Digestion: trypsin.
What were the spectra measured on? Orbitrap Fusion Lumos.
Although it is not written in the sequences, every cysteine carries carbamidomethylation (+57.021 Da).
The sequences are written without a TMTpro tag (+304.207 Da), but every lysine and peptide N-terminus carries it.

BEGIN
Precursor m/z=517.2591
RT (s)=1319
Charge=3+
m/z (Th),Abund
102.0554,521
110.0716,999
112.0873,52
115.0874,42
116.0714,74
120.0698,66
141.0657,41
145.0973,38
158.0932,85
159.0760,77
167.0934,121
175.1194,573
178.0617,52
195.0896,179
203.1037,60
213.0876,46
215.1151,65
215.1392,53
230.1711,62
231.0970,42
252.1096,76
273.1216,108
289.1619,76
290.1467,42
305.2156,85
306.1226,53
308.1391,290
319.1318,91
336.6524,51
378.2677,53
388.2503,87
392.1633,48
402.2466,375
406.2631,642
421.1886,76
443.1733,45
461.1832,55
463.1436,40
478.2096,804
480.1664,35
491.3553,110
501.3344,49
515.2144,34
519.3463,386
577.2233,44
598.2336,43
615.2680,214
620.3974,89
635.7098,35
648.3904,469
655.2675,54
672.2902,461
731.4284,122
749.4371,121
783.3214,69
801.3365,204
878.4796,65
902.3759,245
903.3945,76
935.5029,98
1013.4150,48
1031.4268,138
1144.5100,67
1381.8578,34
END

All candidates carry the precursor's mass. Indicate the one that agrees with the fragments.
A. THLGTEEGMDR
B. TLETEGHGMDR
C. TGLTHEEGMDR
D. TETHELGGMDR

Result: B, TLETEGHGMDR.

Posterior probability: 0.99
Fragment assignments: y1 (175.12), y2 (290.15), y3 (421.19), y4 (478.21), y5 (615.27), y5++ (308.14), y6 (672.29), y6++ (336.65), y7 (801.34), y8 (902.38), y9 (1031.43), y10 (1144.51), b1 (406.26), b2 (519.35), b3 (648.39), b4 (749.44), b5 (878.48), b6 (935.50), y1-NH3 (158.09), y2-NH3 (273.12), y4-NH3 (461.18), y4-NH3++ (231.10), y6-NH3 (655.27), y7-H2O (783.32), y7-H2O++ (392.16), y9-H2O (1013.42), b2-H2O (501.33), b4-H2O (731.43), a1 (378.27), a2 (491.36), a3 (620.40), internal GH-CO (167.09), internal GH (195.09), internal GHG (252.11), Imm-E (102.06), Imm-H (110.07), Imm-R-NH3 (112.09), whole tag (305.22)